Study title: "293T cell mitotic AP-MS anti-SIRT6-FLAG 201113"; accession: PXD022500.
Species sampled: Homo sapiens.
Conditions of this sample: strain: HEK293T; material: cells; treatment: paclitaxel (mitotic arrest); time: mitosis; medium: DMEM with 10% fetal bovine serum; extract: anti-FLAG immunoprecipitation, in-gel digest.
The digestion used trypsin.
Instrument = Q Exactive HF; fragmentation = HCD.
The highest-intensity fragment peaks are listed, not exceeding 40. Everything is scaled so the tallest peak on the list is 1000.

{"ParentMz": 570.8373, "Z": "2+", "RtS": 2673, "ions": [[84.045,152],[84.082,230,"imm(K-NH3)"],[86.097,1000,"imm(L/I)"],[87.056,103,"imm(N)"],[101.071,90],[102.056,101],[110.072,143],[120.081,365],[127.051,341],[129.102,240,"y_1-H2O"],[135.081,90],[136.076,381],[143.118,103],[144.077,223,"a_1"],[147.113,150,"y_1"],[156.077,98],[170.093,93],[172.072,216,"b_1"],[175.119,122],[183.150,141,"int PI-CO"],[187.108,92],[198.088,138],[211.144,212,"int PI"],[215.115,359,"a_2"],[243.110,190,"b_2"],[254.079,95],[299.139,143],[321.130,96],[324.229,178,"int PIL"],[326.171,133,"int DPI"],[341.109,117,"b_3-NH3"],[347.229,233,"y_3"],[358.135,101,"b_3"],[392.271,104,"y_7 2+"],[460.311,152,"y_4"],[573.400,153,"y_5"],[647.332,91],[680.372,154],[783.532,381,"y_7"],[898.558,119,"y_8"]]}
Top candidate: [Carbamidomethyl]-NADPILISLK
Estimated probability: 0.85
Calculated mass: 1139.6550 Da
Bond coverage: 7 of 9
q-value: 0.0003
Protein match: Coronin-1C (CORO1C, Q9ULV4)
Protein positions: 382-391
Species: Homo sapiens
Order not fixed by the main ion series: P4-I5, S8-L9